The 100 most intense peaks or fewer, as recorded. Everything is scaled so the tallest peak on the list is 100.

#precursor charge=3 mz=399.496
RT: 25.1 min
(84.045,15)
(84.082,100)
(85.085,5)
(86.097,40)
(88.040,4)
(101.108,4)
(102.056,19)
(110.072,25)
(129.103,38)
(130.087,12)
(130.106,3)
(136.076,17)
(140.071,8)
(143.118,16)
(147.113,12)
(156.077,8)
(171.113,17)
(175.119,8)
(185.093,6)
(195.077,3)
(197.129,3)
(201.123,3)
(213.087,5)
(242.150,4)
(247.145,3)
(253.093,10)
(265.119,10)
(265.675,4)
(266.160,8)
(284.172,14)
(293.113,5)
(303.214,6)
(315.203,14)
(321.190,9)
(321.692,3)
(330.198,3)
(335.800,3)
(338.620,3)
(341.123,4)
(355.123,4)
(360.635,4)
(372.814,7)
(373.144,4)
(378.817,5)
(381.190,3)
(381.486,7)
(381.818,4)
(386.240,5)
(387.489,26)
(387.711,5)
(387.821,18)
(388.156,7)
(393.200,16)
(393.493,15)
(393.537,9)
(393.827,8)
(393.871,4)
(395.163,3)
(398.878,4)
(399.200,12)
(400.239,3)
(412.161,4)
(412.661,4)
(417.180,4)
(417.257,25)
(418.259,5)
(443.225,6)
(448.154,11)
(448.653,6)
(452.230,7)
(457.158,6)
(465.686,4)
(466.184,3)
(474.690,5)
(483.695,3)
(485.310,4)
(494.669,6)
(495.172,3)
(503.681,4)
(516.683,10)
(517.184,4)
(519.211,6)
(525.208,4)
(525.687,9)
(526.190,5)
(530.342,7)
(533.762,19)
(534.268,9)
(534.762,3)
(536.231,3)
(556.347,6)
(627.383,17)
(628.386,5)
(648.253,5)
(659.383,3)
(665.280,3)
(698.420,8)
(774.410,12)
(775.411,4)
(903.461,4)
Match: ETDITEADHK and a calcium ion in place of two protons (+37.947 Da), position not fixed by the fragments
How sure: 65%
Observed mass: 1195.466 Da
Peak annotations: 84.08 is immonium K-NH3, 86.10 is immonium L/I, 129.10 is y1-H2O, 110.07 is immonium H, 102.06 is a1, 84.05 is immonium E-H2O, 393.49 is precursor-H2O(3+), 284.17 is y2, 147.11 is y1, 130.09 is y1-NH3, 516.68 is b9-H2O(2+), 525.69 is b9(2+), 393.83 is precursor-H2O(3+) isotope, 266.16 is y2-H2O, 452.23 is y4-H2O, 85.09 is immonium K-NH3 isotope, 474.69 is y8-H2O(2+), 213.09 is b2-H2O, 526.19 is b9(2+) isotope, 360.64 is y6-H2O(2+), 88.04 is immonium D, 417.18 is y7-H2O(2+), 517.18 is b9-H2O(2+) isotope, 101.11 is immonium K, 381.19 is y3-H2O, 130.11 is y1-H2O isotope, 483.70 is y8(2+)

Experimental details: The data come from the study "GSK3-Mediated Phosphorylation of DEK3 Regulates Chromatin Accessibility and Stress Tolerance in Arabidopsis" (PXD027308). Derived from Arabidopsis thaliana. Sample details: material: seedling nuclei; time: 10 days old; genotype: DEK3 T313A-GFP (phospho-null); treatment: GFP immunoprecipitation; extract: anti-GFP pull-down of cross-linked nuclear extract. The sample was digested using trypsin. Tandem mass spectra were obtained on Q Exactive by means of HCD fragmentation.